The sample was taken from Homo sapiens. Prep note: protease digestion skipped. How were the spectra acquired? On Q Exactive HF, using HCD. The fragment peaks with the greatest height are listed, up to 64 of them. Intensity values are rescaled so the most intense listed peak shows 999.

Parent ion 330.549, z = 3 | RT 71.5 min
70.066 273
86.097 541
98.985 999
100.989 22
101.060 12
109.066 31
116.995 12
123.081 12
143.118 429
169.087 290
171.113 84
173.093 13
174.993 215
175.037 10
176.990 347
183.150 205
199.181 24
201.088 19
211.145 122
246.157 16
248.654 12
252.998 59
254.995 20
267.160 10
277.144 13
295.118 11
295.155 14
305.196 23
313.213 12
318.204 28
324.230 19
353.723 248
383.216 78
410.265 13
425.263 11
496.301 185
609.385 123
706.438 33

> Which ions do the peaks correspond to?
y2 (246.157); y3 (383.216); y4 (496.301); y4++ (248.654); y5 (609.385); y5++ (305.196); y6 (706.438); y6++ (353.723); y7++ (410.265); b2 (171.113); a2 (143.118); int(LP-CO) (183.150); int(LP) (211.145); int(LLP) (324.230); immonium P (70.066); immonium L/I (86.097)

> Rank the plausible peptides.
GLLPLLHRA
Confidence in the match: very strong
Competing matches: nothing close

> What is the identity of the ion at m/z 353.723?
Identity of m/z 353.723: y6++ - the last 6 residues (PLLHRA), charge 2+.

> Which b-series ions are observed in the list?
b2.

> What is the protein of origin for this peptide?
Protein farnesyltransferase subunit beta (FNTB, P49356), residues 306 to 314.

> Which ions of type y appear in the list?
y2, y3, y4, y5, y6 and y7.